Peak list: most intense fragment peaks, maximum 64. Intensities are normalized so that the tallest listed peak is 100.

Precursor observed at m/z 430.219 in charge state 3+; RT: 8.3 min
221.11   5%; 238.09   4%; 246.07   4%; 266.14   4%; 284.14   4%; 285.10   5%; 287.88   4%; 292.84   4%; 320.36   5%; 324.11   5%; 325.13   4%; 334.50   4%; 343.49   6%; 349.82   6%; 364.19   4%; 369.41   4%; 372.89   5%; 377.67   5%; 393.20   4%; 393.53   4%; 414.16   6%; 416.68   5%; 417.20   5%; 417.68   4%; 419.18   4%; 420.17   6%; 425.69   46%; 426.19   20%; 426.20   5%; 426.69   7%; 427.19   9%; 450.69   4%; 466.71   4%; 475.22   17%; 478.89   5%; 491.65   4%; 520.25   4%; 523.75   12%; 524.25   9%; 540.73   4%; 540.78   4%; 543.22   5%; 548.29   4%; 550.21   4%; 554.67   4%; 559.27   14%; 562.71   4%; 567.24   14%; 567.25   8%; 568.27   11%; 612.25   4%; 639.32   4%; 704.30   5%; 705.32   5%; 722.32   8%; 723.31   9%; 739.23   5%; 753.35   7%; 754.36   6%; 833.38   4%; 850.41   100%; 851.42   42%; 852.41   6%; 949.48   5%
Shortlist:
- GNAPVPNAHFHK - 99%
PTMs: none
Formula: C58H85N19O15
Monoisotopic mass: 1287.6473 Da
Explained intensity: 45%
Bond coverage: 7 of 11
Protein: 60S large subunit ribosomal protein eL13 (A0A7L5NWR3)
Precursor neutral mass: 1287.635 Da
Residues the ladder does not order: G1-N2, A8-F10, H11-K12
Annotated peaks: 284.14 [y2], 425.69 [y7^2], 475.22 [y8^2], 523.75 [y9^2], 559.27 [y10^2], 639.32 [y5], 753.35 [y6], 850.41 [y7], 851.42 [y7 isotope], 949.48 [y8]

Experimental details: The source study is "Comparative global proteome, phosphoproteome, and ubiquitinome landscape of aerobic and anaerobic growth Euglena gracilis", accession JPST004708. In terms of species, the sample is from Euglena gracilis. Conditions of this sample: strain: NIES-48; material: cells; treatment: anaerobic (sealed, dark, no shaking, 2 days); medium: nitrogen-free modified Cramer-Myers medium pH 3.5; extract: K-epsilon-GG ubiquitin remnant peptide enrichment; method: timsTOF HT, 60 min gradient, DDA. The proteins were cleaved with trypsin. Fragments were measured at unit resolution, so match them within 0.5 m/z.